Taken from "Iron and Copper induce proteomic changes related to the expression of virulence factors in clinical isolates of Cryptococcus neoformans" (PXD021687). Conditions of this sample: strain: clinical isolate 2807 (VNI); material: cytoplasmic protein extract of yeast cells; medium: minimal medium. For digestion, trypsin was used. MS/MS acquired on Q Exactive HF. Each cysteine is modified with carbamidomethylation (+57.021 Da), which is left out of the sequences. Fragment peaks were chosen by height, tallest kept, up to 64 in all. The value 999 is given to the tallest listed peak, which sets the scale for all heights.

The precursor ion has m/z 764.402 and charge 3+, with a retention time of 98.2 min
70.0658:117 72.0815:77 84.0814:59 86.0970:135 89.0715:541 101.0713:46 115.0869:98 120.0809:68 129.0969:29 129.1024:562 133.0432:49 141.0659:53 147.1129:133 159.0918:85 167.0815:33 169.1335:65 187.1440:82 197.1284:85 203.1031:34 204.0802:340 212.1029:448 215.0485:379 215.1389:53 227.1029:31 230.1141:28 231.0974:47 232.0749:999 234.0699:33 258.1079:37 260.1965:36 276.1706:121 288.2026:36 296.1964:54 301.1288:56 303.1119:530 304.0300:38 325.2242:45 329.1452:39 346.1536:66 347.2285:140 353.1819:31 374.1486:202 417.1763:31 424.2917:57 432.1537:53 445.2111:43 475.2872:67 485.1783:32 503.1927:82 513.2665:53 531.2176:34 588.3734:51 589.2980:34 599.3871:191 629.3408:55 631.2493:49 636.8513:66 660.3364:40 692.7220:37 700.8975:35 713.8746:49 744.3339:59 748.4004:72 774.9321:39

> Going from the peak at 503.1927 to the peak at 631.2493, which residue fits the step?
Between the peaks lies a gap of 128.0566, matching glutamine (Q), for which the residue mass is 128.0586.

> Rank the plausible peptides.
ACAAEQLFKPVVTQCLQSLK
P(correct): 99%
Lower-ranked matches: none found

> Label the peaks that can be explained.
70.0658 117 imm P
72.0815 77 imm V
84.0814 59 imm K-17
86.0970 135 imm L/I
89.0715 541 ?
101.0713 46 imm Q
115.0869 98 ?
120.0809 68 imm F
129.0969 29 ?
129.1024 562 y1-18
133.0432 49 imm C(cam)
141.0659 53 ?
147.1129 133 y1
159.0918 85 ?
167.0815 33 ?
169.1335 65 internal PV-28
187.1440 82 ?
197.1284 85 internal PV
203.1031 34 ?
204.0802 340 a2
212.1029 448 internal TQ-18
215.0485 379 ?
215.1389 53 ?
227.1029 31 ?
230.1141 28 internal TQ
231.0974 47 ?
232.0749 999 b2
234.0699 33 ?
258.1079 37 internal EQ
260.1965 36 y2
276.1706 121 internal FK
288.2026 36 ?
296.1964 54 internal PVV
301.1288 56 ?
303.1119 530 b3
304.0300 38 ?
325.2242 45 internal KPV
329.1452 39 internal AEQ
346.1536 66 a4
347.2285 140 y3
353.1819 31 ?
374.1486 202 b4
417.1763 31 ?
424.2917 57 internal KPVV
432.1537 53 internal CAAE
445.2111 43 ?
475.2872 67 y4
485.1783 32 b5-18
503.1927 82 b5
513.2665 53 ?
531.2176 34 ?
588.3734 51 y5
589.2980 34 ?
599.3871 191 ?
629.3408 55 ?
631.2493 49 b6
636.8513 66 y11(2+)
660.3364 40 ?
692.7220 37 ?
700.8975 35 y12(2+)
713.8746 49 ?
744.3339 59 b7
748.4004 72 y6
774.9321 39 ?

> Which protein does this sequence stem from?
Argonaute (CNAG_04609, J9VW13), residues 600 to 619.

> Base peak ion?
That's b2 at m/z 232.0749, in other words the first 2 residues (AC), charge 1+.

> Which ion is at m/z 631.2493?
The ion at m/z 631.2493 is b6, corresponding to the first 6 residues (ACAAEQ), charge 1+.